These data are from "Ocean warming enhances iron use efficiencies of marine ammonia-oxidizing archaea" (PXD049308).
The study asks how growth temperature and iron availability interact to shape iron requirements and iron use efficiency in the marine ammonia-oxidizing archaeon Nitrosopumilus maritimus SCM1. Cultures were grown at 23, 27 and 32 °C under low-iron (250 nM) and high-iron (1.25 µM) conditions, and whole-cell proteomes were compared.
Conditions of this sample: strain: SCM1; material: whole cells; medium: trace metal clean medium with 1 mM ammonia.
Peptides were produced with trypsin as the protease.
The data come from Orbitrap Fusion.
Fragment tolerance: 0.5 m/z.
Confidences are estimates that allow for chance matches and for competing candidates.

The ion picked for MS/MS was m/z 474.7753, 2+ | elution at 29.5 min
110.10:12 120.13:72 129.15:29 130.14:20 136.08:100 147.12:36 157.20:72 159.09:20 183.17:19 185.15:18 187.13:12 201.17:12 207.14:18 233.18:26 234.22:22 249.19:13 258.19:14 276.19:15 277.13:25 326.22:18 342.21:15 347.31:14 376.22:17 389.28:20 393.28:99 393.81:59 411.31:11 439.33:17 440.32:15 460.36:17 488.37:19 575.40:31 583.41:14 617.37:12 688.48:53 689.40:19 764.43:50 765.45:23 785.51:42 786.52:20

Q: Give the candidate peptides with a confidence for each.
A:
1) YPLDILSK [99%]

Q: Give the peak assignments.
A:
y1-H2O 129.15
y1 147.12
a2 233.18
y2 234.22
y3 347.31
y7^2 393.28
y4 460.36
y5 575.40
y6 688.48
y6+i 689.40
y7 785.51
y7+i 786.52

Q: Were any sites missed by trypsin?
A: No, none.